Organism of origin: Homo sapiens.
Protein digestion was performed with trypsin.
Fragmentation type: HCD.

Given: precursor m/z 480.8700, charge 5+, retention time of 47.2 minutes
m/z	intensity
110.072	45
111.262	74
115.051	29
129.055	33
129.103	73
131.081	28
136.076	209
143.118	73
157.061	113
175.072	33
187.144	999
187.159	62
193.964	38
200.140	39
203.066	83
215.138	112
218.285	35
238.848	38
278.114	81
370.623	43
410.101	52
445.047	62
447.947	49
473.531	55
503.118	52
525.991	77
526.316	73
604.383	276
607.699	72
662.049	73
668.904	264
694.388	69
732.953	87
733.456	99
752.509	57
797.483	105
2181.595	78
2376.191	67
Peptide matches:
#1 TLSDYNIQ[Deamidated]KESTLHLVLRLR | 0.65
#2 TLSDYN[Deamidated]IQKESTLHLVLRLR | 0.20
Observed mass: 2399.314 Da
Fragment annotation (top candidate):
110.072: H immonium
136.076: Y immonium
175.072: int(SD-28)
187.144: a2
203.066: int(SD)
215.138: b2
278.114: int(YN)
604.383: y10^2
607.699: y15^3
662.049: y16^3
668.904: y11^2
732.953: y12^2
733.456: y12^2 13C
752.509: y6-17
797.483: y13^2